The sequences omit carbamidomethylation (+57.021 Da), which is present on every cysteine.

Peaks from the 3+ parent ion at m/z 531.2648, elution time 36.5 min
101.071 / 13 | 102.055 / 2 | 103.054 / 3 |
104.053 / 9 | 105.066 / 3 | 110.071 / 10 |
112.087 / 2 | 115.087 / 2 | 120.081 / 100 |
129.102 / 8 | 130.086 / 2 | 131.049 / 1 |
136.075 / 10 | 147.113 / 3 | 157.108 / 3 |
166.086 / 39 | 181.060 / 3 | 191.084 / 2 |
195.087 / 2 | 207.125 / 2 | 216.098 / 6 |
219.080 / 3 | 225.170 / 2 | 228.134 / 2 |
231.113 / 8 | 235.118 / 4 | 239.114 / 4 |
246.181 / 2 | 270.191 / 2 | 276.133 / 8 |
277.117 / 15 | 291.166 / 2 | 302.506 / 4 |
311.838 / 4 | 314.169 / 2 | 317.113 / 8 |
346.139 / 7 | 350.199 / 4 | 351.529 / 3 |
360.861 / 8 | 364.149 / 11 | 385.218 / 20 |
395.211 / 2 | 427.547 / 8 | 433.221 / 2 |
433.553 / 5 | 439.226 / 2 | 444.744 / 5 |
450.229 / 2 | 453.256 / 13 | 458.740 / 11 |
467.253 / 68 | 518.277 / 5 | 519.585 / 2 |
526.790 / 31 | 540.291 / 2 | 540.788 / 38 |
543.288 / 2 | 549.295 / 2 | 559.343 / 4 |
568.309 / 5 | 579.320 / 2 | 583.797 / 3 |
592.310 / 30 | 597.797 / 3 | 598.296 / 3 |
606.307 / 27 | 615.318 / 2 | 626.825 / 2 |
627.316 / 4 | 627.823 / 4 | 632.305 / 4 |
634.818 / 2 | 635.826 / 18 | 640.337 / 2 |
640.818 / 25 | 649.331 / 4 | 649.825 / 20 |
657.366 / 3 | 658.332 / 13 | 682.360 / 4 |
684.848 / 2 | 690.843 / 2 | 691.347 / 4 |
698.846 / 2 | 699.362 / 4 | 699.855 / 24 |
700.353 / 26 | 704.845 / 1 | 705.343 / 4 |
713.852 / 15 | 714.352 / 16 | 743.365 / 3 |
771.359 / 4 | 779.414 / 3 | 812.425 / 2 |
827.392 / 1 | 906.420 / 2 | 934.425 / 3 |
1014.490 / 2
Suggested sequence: RLDSARPHFMSQF (99%)
Modifications: none
Elemental formula: C70H106N22O19S
Error: +0.0 ppm
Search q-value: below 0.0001
From protein: Methionine aminopeptidase 1 (METAP1, P53582)
Position in protein: 374-386
Neutral mass: 1590.773 Da
Assignments: 101.071 imm Q; 104.053 imm M; 110.071 imm H; 112.087 imm R-17; 120.081 imm F; 166.086 y1; 191.084 int MS-28; 207.125 int PH-28; 216.098 int SQ; 219.080 int MS; 235.118 int PH; 270.191 b2; 276.133 y2-18; 277.117 y2-17; 350.199 b6^2; 364.149 y3-17; 385.218 b3; 458.740 b8-17^2; 467.253 b8^2; 540.788 b9^2; 543.288 b5; 597.797 b10-17^2; 598.296 b10-17^2 iso1; 606.307 b10^2; 640.818 b11-18^2; 649.825 b11^2; 682.360 b6-17; 704.845 b12-18^2; 705.343 b12-17^2; 713.852 b12^2; 714.352 b12^2 iso1; 779.414 b7-17

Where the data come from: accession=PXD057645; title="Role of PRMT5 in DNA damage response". The biological source of the sample is Homo sapiens. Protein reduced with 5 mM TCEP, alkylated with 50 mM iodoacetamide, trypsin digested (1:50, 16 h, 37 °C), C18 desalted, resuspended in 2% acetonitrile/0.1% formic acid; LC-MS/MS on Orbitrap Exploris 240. Protein cleavage by trypsin. Instrument: Orbitrap Exploris 240 (fragmentation by HCD).